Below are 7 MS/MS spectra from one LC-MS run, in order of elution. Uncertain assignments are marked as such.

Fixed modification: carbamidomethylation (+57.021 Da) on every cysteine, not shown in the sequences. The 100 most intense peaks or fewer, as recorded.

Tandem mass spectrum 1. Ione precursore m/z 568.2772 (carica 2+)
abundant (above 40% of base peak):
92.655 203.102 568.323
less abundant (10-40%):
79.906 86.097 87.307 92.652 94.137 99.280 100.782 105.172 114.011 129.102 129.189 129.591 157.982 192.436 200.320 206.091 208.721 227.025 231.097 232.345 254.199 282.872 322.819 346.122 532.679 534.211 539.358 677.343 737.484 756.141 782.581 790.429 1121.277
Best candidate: TEDLDNLTSK - high
Modified residues: none
Monoisotopic mass: 1134.5404 Da
Bond coverage: 3 of 9
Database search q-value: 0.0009
Neutral mass: 1134.540 Da
Stretches of unproven order: T1-E2, D5-K10
Annotated peaks: y6 677.343, y7 790.429, b2 231.097, b3 346.122, y1-H2O 129.102, a2 203.102, Imm-L/I 86.097

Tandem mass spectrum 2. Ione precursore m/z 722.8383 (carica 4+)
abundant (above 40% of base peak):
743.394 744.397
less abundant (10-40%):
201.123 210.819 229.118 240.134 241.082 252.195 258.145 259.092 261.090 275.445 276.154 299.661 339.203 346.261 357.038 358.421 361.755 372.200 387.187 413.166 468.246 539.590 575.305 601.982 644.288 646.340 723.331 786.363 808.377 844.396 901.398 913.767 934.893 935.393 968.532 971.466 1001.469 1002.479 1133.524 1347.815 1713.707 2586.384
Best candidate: VEEKQEEVKEEEQAAMEEPAAVEEK - high
Modified residues: none
Monoisotopic mass: 2887.3281 Da
Bond coverage: 8 of 24
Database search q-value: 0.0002
Neutral mass: 2887.324 Da
Stretches of unproven order: V1-E2, K4-V8, K9-M16, A21-E23, E24-K25
Annotated peaks: y2 276.154, y5 575.305, y6 646.340, y7 743.394, y7++ 372.200, y9 1001.469, y22+++ 844.396, b2 229.118, b8 971.466, y2-H2O 258.145, y3-H2O 387.187, b4-H2O 468.246, a2 201.123, PAA internal 240.134, EE-H2O internal 241.082, EE internal 259.092, ME internal 261.090, PAAV internal 339.203, y7 iso1 744.397, y9 iso1 1002.479

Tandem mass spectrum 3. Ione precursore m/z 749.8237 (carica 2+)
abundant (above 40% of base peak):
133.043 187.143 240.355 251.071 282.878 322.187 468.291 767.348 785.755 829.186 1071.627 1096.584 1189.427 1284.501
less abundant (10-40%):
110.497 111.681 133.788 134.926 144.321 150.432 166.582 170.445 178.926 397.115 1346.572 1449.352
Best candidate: TLCDNQGCLDFR - high
Modified residues: only the fixed ones
Monoisotopic mass: 1497.6340 Da
Bond coverage: 3 of 11
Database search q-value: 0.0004
Neutral mass: 1497.633 Da
Stretches of unproven order: T1-L2, C3-Q6, G7-D10, F11-R12
Annotated peaks: y2 322.187, y6 767.348, y10 1284.501, a2 187.143, Imm-C(cam) 133.043

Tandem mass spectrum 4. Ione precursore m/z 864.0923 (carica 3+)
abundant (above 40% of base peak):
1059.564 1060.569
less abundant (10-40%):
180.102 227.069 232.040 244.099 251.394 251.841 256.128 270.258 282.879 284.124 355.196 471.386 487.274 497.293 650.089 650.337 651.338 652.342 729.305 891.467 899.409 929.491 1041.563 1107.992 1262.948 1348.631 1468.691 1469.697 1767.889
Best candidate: GPEVSQSPSLFLCEPAGALPSHGPR - low
Neutral mass: 2589.255 Da
Annotated peaks: y6 650.337, y9 891.467, y11 1059.564, y13 1348.631, b3 284.124, y11-H2O 1041.563, a3 256.128, y11 iso1 1060.569

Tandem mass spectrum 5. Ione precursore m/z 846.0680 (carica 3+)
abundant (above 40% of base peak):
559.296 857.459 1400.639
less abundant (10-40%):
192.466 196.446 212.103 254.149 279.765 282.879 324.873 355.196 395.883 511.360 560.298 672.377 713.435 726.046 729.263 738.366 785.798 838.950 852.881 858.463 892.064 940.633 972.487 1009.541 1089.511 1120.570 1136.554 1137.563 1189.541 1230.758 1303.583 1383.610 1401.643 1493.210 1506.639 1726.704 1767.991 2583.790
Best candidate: KIVGIGYNCMPNGCDGQLPWTR - high
Modified residues: only the fixed ones
Monoisotopic mass: 2535.1821 Da
Bond coverage: 8 of 21
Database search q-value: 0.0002
Neutral mass: 2535.182 Da
Stretches of unproven order: K1-I5, G6-M10, G13-C14, G16-Q17, P19-R22
Annotated peaks: y4 559.296, y5 672.377, y7 857.459, y8 972.487, y10 1189.541, y11 1303.583, y12 1400.639, b5 511.360, b10 1136.554, y12-NH3 1383.610, b7-H2O 713.435, PN internal 212.103, y4 iso1 560.298, y7 iso1 858.463, b10 iso1 1137.563, y12 iso1 1401.643

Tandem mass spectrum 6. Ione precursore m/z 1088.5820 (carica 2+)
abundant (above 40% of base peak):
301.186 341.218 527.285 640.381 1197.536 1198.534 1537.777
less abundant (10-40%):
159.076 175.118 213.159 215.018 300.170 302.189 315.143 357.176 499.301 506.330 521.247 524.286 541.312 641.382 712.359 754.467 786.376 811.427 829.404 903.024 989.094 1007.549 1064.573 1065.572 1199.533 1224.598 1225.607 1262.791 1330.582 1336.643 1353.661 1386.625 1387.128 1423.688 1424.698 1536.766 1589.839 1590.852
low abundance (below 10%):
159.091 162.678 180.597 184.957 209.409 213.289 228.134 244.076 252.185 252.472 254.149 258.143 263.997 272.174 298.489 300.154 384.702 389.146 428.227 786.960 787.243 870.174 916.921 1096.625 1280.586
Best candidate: LVQWIIAQCGPVVGQPEPGK - very high
Modified residues: only the fixed ones
Monoisotopic mass: 2175.1510 Da
Bond coverage: 11 of 19
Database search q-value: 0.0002
Neutral mass: 2175.149 Da
Stretches of unproven order: L1-V2, W4-I5, A7-Q8, P11-V12, G14-Q15, P16-E17, P18-K20
Annotated peaks: y3 301.186, y5 527.285, y7 712.359, y8 811.427, y10 1007.549, y11 1064.573, y12 1224.598, y14 1423.688, y15 1536.766, b2 213.159, b3 341.218, b5 640.381, GPV internal 254.149, QWI internal 428.227, QWII internal 541.312, Imm-W 159.091, y3 iso1 302.189, b5 iso1 641.382, y11 iso1 1065.572, y12 iso1 1225.607, y14 iso1 1424.698

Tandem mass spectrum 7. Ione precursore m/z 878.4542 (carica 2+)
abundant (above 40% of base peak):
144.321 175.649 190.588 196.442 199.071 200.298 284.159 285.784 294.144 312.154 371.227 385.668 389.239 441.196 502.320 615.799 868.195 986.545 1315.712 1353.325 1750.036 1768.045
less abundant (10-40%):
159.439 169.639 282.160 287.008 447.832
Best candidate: [Gln->pyro-Glu]-QSLESELNELQIELK - high
Modified residues: cyclisation to pyroglutamate on the N-terminus
Monoisotopic mass: 1754.8938 Da
Bond coverage: 6 of 14
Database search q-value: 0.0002
Neutral mass: 1754.894 Da
Stretches of unproven order: Q1-S2, S5-L7, N8-Q11, E13-K15
Annotated peaks: y3 389.239, y4 502.320, y8 986.545, y11 1315.712, b2 199.071, b3 312.154, b4 441.196, y3-H2O 371.227, b3-H2O 294.144, a3 284.159

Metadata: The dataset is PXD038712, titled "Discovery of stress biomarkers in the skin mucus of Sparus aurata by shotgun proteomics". Organism(s): Sparus aurata. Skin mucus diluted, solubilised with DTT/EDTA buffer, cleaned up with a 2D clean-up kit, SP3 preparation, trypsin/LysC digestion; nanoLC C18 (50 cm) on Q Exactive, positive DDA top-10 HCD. Experimental condition: material: skin mucus; treatment: hypoxia. Proteolysis: trypsin. Mass spectrometer: Q Exactive.